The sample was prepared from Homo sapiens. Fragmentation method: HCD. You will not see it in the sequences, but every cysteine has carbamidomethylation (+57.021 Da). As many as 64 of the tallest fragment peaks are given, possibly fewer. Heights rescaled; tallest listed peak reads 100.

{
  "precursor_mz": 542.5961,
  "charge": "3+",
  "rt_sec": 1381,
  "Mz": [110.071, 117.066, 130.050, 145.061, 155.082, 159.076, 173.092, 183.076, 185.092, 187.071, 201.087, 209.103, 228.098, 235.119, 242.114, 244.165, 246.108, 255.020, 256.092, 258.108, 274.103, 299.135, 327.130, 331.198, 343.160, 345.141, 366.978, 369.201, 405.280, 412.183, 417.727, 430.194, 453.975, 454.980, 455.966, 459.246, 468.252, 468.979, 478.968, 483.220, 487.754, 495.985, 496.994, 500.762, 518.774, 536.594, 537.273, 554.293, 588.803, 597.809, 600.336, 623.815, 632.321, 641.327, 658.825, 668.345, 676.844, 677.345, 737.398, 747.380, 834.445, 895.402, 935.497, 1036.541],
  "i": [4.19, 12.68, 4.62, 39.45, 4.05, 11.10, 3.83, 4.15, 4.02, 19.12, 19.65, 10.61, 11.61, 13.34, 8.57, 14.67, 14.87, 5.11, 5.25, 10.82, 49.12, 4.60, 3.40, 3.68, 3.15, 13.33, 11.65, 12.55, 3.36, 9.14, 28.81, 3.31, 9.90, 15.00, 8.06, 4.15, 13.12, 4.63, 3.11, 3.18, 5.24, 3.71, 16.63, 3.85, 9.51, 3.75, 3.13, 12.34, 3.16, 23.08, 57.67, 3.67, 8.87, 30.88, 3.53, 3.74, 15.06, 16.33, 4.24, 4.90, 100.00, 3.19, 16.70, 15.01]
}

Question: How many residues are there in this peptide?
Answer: Length: 17 residues.

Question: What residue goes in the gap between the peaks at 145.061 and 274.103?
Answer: The separation is 129.042, consistent with glutamate (E) at residue mass 129.043.

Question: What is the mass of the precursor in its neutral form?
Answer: 1624.766 Da, i.e. (m/z − 1.00728) × 3.

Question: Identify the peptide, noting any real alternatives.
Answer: {"SGEASSATTPHPATSPK": 0.99}

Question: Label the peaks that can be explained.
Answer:
| m/z | ion |
|---|---|
| 244.17 | y2 |
| 331.20 | y3 |
| 600.34 | y6 |
| 737.40 | y7 |
| 369.20 | y7++ |
| 834.45 | y8 |
| 417.73 | y8++ |
| 935.50 | y9 |
| 468.25 | y9++ |
| 1036.54 | y10 |
| 518.77 | y10++ |
| 554.29 | y11++ |
| 597.81 | y12++ |
| 641.33 | y13++ |
| 676.84 | y14++ |
| 145.06 | b2 |
| 274.10 | b3 |
| 345.14 | b4 |
| 459.25 | y9-H2O++ |
| 588.80 | y12-H2O++ |
| 632.32 | y13-H2O++ |
| 256.09 | b3-H2O |
| 327.13 | b4-H2O |
| 117.07 | a2 |
| 246.11 | a3 |
| 536.59 | precursor-H2O+++ |
| 155.08 | int AT-H2O |
| 159.08 | int AS |
| 173.09 | int AT |
| 183.08 | int EA-H2O |
| 185.09 | int SP |
| 187.07 | int GE |
| 201.09 | int EA |
| 235.12 | int PH |
| 258.11 | int GEA |
| 110.07 | Imm-H |
| 677.35 | y14++ M+1 |

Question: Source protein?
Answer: Voltage-dependent calcium channel beta subunit-associated regulatory protein (CBARP, Q8N350), residues 186 to 202.